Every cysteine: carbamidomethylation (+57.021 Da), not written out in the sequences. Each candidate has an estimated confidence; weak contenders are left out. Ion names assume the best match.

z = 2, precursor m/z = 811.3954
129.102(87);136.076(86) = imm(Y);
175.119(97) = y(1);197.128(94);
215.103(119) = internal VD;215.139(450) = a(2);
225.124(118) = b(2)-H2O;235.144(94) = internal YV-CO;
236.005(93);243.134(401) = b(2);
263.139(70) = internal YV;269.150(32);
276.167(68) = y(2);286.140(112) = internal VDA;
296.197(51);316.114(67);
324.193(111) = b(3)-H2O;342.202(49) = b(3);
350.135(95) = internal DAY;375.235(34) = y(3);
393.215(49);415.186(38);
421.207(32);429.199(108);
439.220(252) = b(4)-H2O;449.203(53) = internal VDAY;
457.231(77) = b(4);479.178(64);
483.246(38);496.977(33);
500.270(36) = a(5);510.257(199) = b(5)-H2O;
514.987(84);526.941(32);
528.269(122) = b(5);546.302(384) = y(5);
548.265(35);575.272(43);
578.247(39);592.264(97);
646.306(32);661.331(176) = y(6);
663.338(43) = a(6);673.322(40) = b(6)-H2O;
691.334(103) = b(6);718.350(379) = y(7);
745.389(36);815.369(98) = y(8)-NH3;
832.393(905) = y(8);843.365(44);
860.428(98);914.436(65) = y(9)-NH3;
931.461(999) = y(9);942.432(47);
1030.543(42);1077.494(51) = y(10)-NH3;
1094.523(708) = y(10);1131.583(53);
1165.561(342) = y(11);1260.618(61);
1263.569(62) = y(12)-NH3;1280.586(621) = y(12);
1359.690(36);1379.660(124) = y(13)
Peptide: ELVDAYVNGDGNVTR
Estimated probability: 0.99
Modified residues: none; Elemental formula: C68H108N20O26; Explained intensity: 83%; Taxon: Mycobacterium tuberculosis; Measured neutral mass: 1620.776 Da; Stretches of unproven order: E1-L2, G11-N12

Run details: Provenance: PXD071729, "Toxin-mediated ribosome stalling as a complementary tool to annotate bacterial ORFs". This sample is of Mycobacterium tuberculosis H37Rv origin. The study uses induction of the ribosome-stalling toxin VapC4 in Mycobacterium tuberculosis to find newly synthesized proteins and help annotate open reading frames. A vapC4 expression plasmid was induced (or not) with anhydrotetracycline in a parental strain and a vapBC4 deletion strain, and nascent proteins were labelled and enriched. Digest: trypsin. Acquired on Orbitrap Eclipse.